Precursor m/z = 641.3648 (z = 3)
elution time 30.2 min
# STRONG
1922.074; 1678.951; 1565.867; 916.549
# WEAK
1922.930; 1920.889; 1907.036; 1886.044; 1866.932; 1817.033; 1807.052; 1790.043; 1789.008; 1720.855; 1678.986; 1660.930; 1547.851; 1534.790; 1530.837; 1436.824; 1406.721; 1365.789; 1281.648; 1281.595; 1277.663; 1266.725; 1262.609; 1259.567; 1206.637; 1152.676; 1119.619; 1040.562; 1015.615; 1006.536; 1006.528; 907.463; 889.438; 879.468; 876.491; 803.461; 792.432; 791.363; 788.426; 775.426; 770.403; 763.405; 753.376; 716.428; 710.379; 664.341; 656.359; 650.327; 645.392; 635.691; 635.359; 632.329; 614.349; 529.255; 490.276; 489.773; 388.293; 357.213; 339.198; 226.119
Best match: DKIEAVNHVISAEQLKK (near certain)
Calculated mass: 1921.0633 Da
Precursor mass error: +4.8 ppm
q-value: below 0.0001
From protein: MoxR family ATPase (D1632_04220, A0A3M7LET3)
Protein positions: 220-236
Observed mass: 1921.073 Da
Order taken from the database: L15-K17
Explained peaks: 226.12 b2-H2O, 339.20 b3-H2O, 357.21 b3, 388.29 y3, 635.36 precursor-H2O(3+), 635.69 precursor-NH3(3+), 645.39 y5, 656.36 b6, 716.43 y6, 753.38 b7-NH3, 770.40 b7, 803.46 y7, 879.47 b16-H2O(2+), 907.46 b8, 916.55 y8, 1006.53 b9, 1015.62 y9, 1119.62 b10, 1152.68 y10, 1206.64 b11, 1266.73 y11, 1365.79 y12, 1406.72 b13, 1436.82 y13, 1534.79 b14, 1547.85 y14-H2O, 1565.87 y14, 1660.93 y15-H2O, 1678.95 y15, 1790.04 y16-NH3, 1807.05 y16, 1922.07 precursor

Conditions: Organism(s): Chryseobacterium nematophagum. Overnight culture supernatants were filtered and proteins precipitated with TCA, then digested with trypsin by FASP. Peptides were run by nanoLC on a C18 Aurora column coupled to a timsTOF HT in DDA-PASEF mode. Proteolysis: trypsin. Spectra from timsTOF HT.